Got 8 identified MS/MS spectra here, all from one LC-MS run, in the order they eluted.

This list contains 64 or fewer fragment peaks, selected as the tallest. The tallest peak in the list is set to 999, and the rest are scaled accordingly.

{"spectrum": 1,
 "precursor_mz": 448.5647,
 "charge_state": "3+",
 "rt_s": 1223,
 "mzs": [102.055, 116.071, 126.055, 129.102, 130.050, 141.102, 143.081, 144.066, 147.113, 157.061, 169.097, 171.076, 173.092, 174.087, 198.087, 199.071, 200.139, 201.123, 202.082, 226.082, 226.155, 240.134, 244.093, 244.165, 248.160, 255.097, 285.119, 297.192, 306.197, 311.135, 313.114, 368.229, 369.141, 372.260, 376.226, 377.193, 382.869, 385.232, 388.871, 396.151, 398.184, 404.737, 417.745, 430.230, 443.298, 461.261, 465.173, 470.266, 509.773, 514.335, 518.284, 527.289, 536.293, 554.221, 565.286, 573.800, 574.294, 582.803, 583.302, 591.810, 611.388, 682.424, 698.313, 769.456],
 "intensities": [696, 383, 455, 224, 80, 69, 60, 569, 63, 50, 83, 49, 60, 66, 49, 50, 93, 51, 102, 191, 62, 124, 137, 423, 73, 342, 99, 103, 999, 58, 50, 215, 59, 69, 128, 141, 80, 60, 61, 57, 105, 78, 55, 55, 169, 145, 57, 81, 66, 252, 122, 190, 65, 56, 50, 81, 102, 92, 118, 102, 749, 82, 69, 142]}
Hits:
1. [Acetyl]-TENSTSAPAAKPK 0.99
PTMs: acetylation on the N-terminus | Molecular formula: C56H94N16O22 | Monoisotopic mass: 1342.6729 Da | Source protein: Histone H1.0 (H1-0, P07305) | Protein's organism: Homo sapiens | Observed mass: 1342.672 Da | Stretches of unproven order: N3-T5
Ions assigned: 102.06: imm(E); 116.07: a1; 129.10: y1-H2O; 141.10: int. AP-CO; 143.08: int. AA; 144.07: b1; 147.11: y1; 169.10: int. AP; 174.09: int. NS-CO; 200.14: int. AK; 202.08: int. NS; 226.08: int. EN-H2O; 226.16: y2-H2O; 240.13: int. APA; 244.09: int. EN; 244.17: y2; 255.10: b2-H2O; 297.19: int. AKP; 306.20: y6(2+); 368.23: int. PAAK; 369.14: b3-H2O; 372.26: y3; 376.23: y8-H2O(2+); 385.23: y8(2+); 443.30: y4; 470.27: y10-H2O(2+); 514.34: y5; 527.29: y11-H2O(2+); 536.29: y11(2+); 591.81: y12-H2O(2+); 611.39: y6; 682.42: y7; 769.46: y8

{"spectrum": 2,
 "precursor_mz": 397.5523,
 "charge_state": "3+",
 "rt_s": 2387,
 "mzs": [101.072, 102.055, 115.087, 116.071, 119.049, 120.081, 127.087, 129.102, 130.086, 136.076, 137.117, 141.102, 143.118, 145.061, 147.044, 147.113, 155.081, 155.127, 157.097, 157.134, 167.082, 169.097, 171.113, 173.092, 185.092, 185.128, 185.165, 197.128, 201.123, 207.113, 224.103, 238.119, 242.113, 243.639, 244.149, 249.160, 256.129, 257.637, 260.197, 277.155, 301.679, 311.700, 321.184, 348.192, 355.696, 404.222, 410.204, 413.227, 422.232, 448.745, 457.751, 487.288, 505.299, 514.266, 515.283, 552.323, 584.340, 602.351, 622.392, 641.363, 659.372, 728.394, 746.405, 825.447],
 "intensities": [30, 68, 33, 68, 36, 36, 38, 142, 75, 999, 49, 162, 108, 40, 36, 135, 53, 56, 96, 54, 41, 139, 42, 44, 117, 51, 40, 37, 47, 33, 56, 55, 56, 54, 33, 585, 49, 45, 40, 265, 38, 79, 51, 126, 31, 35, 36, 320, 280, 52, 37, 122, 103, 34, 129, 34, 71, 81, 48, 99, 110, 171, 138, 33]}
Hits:
1. YLAPSGPSGTLK 0.99
PTMs: none | Molecular formula: C54H87N13O17 | Monoisotopic mass: 1189.6343 Da | Source protein: Fascin (FSCN1, Q16658) | Protein's organism: Homo sapiens | Observed mass: 1189.635 Da | Stretches of unproven order: Y1-L2, S8-T10
Ions assigned: 127.09: int. GP-CO; 129.10: y1-H2O; 130.09: y1-NH3; 136.08: imm(Y); 141.10: int. AP-CO; 145.06: int. SG; 147.11: y1; 155.08: int. GP; 157.10: int. PS-CO; 157.13: int. LA-CO; 167.08: int. PS-H2O; 169.10: int. AP; 185.09: int. PS; 185.13: int. LA; 201.12: y4-NH3(2+); 224.10: int. PSG-H2O; 238.12: int. APS-H2O; 242.11: int. PSG; 244.15: y5-H2O(2+); 249.16: a2; 256.13: int. APS; 260.20: y2; 277.16: b2; 301.68: y6(2+); 321.18: y7-H2O(2+); 348.19: b3; 413.23: y9-H2O(2+); 422.23: y9(2+); 448.75: y10-H2O(2+); 457.75: y10(2+); 487.29: y5-H2O; 505.30: y5; 514.27: b5-H2O; 584.34: y6-H2O; 602.35: y6; 641.36: y7-H2O; 659.37: y7; 728.39: y8-H2O; 746.41: y8; 825.45: y9-H2O

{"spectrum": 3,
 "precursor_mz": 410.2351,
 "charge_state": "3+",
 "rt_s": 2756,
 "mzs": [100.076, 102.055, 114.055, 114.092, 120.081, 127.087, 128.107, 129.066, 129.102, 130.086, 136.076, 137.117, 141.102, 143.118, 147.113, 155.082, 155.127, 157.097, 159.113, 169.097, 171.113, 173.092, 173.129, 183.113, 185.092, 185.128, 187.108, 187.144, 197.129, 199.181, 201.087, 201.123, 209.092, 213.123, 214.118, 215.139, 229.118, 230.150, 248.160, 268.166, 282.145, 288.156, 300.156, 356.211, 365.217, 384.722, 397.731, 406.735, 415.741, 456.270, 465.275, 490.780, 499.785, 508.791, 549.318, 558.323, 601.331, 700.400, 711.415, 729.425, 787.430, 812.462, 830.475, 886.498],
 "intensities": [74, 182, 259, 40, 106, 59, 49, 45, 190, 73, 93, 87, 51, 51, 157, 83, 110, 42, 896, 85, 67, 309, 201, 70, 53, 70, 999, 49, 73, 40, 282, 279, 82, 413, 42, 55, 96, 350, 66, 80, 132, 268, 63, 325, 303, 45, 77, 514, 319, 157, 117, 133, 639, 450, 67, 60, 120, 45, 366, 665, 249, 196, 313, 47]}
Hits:
1. [Acetyl]-AVSVTPIRDTK 0.99
PTMs: acetylation on the N-terminus | Molecular formula: C53H93N15O18 | Monoisotopic mass: 1227.6823 Da | Source protein: Muscleblind-like protein 1 (MBNL1, Q9NR56) | Protein's organism: Homo sapiens | Observed mass: 1227.683 Da | Stretches of unproven order: P6-D9
Ions assigned: 114.06: b1; 129.10: y1-H2O; 130.09: y1-NH3; 147.11: y1; 159.11: int. VS-CO; 169.10: int. VS-H2O; 173.09: y3-H2O(2+); 173.13: int. VT-CO; 183.11: int. VT-H2O; 185.13: a2; 187.11: int. VS; 201.12: int. VT; 213.12: b2; 230.15: y2-H2O; 248.16: y2; 282.15: b3-H2O; 288.16: int. SVT; 300.16: b3; 356.21: y6-H2O(2+); 365.22: y6(2+); 406.74: y7-H2O(2+); 415.74: y7(2+); 456.27: y8-H2O(2+); 465.28: y8(2+); 499.79: y9-H2O(2+); 508.79: y9(2+); 549.32: y10-H2O(2+); 558.32: y10(2+); 711.42: y6-H2O; 729.43: y6; 812.46: y7-H2O; 830.48: y7

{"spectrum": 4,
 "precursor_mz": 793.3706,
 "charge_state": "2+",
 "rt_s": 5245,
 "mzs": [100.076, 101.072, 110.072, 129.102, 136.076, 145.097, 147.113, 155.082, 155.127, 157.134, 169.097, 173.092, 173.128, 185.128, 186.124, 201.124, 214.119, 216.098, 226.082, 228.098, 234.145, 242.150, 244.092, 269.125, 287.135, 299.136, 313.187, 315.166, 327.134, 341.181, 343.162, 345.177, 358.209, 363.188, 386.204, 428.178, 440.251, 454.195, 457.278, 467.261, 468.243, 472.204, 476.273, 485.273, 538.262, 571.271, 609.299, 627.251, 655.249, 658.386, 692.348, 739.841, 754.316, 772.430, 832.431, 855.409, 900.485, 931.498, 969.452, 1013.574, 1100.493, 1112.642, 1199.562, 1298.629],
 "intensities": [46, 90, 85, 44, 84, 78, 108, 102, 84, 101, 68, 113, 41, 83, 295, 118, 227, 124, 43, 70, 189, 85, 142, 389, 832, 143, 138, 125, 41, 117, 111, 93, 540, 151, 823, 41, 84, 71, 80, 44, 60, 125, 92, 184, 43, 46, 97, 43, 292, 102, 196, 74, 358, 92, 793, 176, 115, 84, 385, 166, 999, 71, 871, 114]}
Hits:
1. ATNVVMNYSEIESK via the M+1 peak 0.90
PTMs: none | Molecular formula: C67H109N17O25S | Monoisotopic mass: 1583.7501 Da | Source protein: Clathrin interactor 1 (CLINT1, Q14677) | Protein's organism: Homo sapiens | Observed mass: 1584.727 Da (M+1 peak) | Stretches of unproven order: A1-T2, S9-E10
Ions assigned: 129.10: y1-H2O; 136.08: imm(Y); 145.10: a2; 147.11: y1; 155.08: b2-H2O; 173.09: b2; 186.12: int. NV-CO; 214.12: int. NV; 216.10: int. TN; 234.15: y2; 269.13: b3-H2O; 287.14: b3; 313.19: int. NVV; 315.17: int. TNV; 345.18: y3-H2O; 358.21: a4; 363.19: y3; 386.20: b4; 457.28: a5; 467.26: b5-H2O; 468.24: b5-NH3; 476.27: y4; 485.27: b5; 692.35: y6; 855.41: y7; 969.45: y8; 1100.49: y9; 1199.56: y10; 1298.63: y11

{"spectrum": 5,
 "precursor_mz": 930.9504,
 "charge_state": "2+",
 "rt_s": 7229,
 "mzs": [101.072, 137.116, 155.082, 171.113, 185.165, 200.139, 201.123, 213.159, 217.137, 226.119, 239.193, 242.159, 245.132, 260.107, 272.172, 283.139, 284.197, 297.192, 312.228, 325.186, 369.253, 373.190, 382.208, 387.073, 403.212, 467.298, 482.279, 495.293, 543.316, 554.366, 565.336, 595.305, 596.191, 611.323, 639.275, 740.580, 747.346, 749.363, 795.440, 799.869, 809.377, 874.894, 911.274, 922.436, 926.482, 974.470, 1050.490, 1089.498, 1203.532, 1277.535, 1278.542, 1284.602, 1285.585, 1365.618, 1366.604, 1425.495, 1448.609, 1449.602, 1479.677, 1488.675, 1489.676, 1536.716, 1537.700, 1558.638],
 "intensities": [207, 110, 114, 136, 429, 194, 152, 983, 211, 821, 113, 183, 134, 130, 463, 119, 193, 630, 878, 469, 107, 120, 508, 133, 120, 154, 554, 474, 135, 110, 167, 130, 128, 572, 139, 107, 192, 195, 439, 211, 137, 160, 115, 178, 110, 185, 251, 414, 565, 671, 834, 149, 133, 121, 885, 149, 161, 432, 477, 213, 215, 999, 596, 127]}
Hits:
1. GPAVGIYNDNINTEMPR 0.99
PTMs: none | Molecular formula: C79H125N23O27S | Monoisotopic mass: 1859.8836 Da | Source protein: CUB domain-containing protein 1 (CDCP1, Q9H5V8) | Protein's organism: Homo sapiens | Observed mass: 1859.886 Da | Stretches of unproven order: G1-P2, N10-I11, N12-E14, P16-R17
Ions assigned: 155.08: b2; 226.12: b3; 272.17: y2; 297.19: a4; 325.19: b4; 382.21: b5; 403.21: y3; 467.30: a6; 495.29: b6; 747.35: y6; 922.44: precursor-NH3(2+); 974.47: y8; 1089.50: y9; 1203.53: y10; 1366.60: y11; 1479.68: y12; 1536.72: y13

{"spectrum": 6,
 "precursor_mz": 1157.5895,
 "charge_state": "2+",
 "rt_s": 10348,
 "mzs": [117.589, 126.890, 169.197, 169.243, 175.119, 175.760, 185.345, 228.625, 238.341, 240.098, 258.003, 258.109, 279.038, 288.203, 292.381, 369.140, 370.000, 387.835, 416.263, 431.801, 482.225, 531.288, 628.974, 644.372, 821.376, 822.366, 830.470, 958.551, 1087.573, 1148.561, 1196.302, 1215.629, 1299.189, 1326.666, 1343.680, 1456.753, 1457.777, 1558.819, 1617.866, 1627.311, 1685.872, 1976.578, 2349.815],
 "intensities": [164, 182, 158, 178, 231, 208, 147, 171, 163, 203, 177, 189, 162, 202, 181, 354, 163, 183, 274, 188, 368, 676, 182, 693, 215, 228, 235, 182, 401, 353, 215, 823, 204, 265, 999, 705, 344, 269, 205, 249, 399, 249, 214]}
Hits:
1. EQELQQTLQQEQSVLDQLR via the M+1 peak 0.90
PTMs: none | Molecular formula: C96H161N29O37 | Monoisotopic mass: 2312.1608 Da | Source protein: Plectin (PLEC, Q15149) | Protein's organism: Homo sapiens | Observed mass: 2313.164 Da (M+1 peak) | Stretches of unproven order: E1-Q2, E3-Q5, Q6-T7, E11-Q12, S13-V14
Ions assigned: 175.12: y1; 240.10: b2-H2O; 258.11: b2; 288.20: y2; 369.14: b3-H2O; 416.26: y3; 482.23: b4-H2O; 531.29: y4; 644.37: y5; 830.47: y7; 1087.57: y9; 1148.56: precursor-NH3(2+); 1215.63: y10; 1326.67: y11-NH3; 1343.68: y11; 1456.75: y12; 1685.87: y14

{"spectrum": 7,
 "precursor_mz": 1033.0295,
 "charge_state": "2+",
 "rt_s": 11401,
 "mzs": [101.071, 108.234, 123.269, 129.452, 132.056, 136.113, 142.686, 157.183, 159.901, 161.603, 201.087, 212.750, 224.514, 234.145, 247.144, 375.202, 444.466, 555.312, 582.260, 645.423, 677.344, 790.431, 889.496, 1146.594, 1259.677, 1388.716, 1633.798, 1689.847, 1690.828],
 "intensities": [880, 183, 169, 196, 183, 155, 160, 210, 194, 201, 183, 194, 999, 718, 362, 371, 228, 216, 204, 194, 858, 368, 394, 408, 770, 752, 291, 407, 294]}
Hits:
1. VFQTEAELQEVISDLQSK via the M+1 peak 0.90
PTMs: none | Molecular formula: C90H146N22O33 | Monoisotopic mass: 2063.0423 Da | Source protein: DNA repair protein RAD50 (RAD50, Q92878) | Protein's organism: Homo sapiens | Observed mass: 2064.044 Da (M+1 peak) | Stretches of unproven order: V1-F2, T4-A6, Q9-E10, S13-Q16, S17-K18
Ions assigned: 101.07: imm(Q); 201.09: int. EA; 234.15: y2; 247.14: b2; 375.20: b3; 677.34: y6; 790.43: y7; 889.50: y8; 1146.59: y10; 1259.68: y11; 1388.72: y12; 1689.85: y15

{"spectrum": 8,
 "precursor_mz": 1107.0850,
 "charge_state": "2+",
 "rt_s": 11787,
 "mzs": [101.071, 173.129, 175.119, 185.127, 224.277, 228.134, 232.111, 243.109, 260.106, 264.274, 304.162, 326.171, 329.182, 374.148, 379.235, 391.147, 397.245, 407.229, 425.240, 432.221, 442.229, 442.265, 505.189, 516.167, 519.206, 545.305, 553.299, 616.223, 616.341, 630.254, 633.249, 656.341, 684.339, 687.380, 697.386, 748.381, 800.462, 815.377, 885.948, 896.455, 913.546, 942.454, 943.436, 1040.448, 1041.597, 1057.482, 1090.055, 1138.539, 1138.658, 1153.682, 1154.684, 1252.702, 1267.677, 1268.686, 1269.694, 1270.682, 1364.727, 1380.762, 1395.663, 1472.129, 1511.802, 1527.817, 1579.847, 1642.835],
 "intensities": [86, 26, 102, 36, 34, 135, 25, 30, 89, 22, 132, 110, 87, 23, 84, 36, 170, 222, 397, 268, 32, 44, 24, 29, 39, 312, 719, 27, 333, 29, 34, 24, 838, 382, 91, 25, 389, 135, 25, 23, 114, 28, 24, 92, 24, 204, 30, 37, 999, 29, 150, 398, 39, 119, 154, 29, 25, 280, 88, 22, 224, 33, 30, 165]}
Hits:
1. QLTVQMMQNPQILAALQER via the M+1 peak 0.90
PTMs: none | Molecular formula: C94H162N28O29S2 | Monoisotopic mass: 2211.1504 Da | Source protein: Nucleosome assembly protein 1-like 1 (NAP1L1, P55209) | Protein's organism: Homo sapiens | Observed mass: 2212.155 Da (M+1 peak) | Stretches of unproven order: Q1-V4
Ions assigned: 101.07: a1; 175.12: y1; 185.13: int. LA; 228.13: int. VQ; 232.11: int. QM-CO; 243.11: int. QN; 260.11: int. QM; 304.16: y2; 326.17: b3-NH3; 329.18: int. TVQ; 374.15: int. MQN; 391.15: int. QMM; 425.24: b4-NH3; 432.22: y3; 442.23: int. ALQE; 442.27: b4; 505.19: int. MMQN; 519.21: int. QMMQ; 545.31: y4; 553.30: b5-NH3; 616.34: y5; 684.34: b6-NH3; 687.38: y6; 800.46: y7; 815.38: b7-NH3; 885.95: y15(2+); 913.55: y8; 942.45: b8-H2O; 943.44: b8-NH3; 1041.60: y9; 1057.48: b9-NH3; 1138.66: y10; 1252.70: y11; 1380.76: y12; 1511.80: y13; 1642.84: y14

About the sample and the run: Sample species: Homo sapiens. Experimental condition: material: cells; strain: 143B.TK- and its rho0 derivative (mixed); method: SILAC labelling, Q Exactive; silac mix: rho0 cells versus parental 143B.TK- cells. The protein sample was treated with trypsin for digestion. Fragmented using HCD.